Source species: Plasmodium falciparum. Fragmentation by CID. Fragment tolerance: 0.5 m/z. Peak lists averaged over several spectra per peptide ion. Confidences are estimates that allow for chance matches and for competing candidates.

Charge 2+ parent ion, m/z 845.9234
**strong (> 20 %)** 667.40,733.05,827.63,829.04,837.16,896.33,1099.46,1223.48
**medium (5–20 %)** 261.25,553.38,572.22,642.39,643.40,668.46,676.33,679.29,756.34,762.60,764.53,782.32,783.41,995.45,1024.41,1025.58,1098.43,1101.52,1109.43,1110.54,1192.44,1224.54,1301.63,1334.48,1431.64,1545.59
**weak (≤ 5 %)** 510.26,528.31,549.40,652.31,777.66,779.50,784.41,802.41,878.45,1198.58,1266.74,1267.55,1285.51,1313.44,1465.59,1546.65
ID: IILQNNVNDNYENK (prob. 99%)
PTMs: none
Chemical formula: C72H115N21O26
Bonds covered: 11 of 13
Annotated peaks:
* 733.05 = y12^2
* 896.33 = y7
* 837.16 = parent-H2O^2
* 667.40 = y5
* 1223.48 = y10
* 1109.43 = y9
* 553.38 = y4
* 1224.54 = y10+i
* 782.32 = y6
* 676.33 = y11^2
* 995.45 = y8
* 668.46 = y5+i
* 1334.48 = y11-NH3
* 1110.54 = y9+i
* 1301.63 = b11
* 1024.41 = b9
* 679.29 = b6-NH3
* 261.25 = y2
* 878.45 = y7-H2O